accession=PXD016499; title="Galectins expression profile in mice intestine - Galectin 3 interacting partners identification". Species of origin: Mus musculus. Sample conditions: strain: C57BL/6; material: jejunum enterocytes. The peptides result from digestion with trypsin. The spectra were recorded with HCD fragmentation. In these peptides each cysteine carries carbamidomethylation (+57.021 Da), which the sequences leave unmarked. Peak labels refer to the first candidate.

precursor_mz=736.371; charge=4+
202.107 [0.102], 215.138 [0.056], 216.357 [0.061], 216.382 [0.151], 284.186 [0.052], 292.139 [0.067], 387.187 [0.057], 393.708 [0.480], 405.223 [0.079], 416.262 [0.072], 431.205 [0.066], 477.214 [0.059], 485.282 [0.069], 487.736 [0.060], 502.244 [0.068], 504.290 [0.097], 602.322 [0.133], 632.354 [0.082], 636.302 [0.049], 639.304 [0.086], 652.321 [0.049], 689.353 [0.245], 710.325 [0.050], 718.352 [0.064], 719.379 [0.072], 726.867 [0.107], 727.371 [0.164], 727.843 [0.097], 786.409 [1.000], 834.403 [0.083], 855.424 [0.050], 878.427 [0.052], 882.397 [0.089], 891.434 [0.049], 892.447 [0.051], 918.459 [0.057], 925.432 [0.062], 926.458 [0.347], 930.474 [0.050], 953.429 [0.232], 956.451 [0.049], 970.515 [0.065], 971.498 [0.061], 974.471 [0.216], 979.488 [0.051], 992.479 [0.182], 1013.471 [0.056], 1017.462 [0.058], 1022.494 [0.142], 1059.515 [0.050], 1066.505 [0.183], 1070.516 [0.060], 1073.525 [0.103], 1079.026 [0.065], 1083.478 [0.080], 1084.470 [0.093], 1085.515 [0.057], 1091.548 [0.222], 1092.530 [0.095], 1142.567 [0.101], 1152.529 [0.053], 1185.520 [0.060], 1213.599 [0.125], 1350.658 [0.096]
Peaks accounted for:
m/z 416.262: y3
m/z 602.322: y5
m/z 689.353: y6
m/z 786.409: y7
m/z 393.708: y7 2+
m/z 970.515: y9
m/z 1142.567: y11
m/z 1213.599: y12
m/z 1350.658: y13
m/z 926.458: y17 2+
m/z 292.139: b3
m/z 405.223: b4
m/z 504.290: b5
m/z 632.354: b6
m/z 719.379: b7
m/z 834.403: b8
m/z 891.434: b9
m/z 992.479: b10
m/z 1091.548: b11
m/z 1022.494: b20 2+
m/z 1079.026: b21 2+
m/z 974.471: b10-H2O
m/z 487.736: b10-H2O 2+
m/z 1073.525: b11-H2O
m/z 1013.471: b20-H2O 2+
m/z 1070.516: b21-NH3 2+
m/z 431.205: int PFW
m/z 502.244: int PFWA
m/z 639.304: int PFWAH
Proposed peptides:
* GPHLVQSDGTVPFWAHAGN(+0.98)AIPSADQIR [95%]
Calculated monoisotopic mass: 2941.4471 Da
Bonds covered: 18 of 27
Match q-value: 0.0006
Organism: Mus musculus
Neutral mass: 2941.455 Da
Order not shown by the fragments: G1-H3, P12-A15, G18-N19, A24-D25, Q26-R28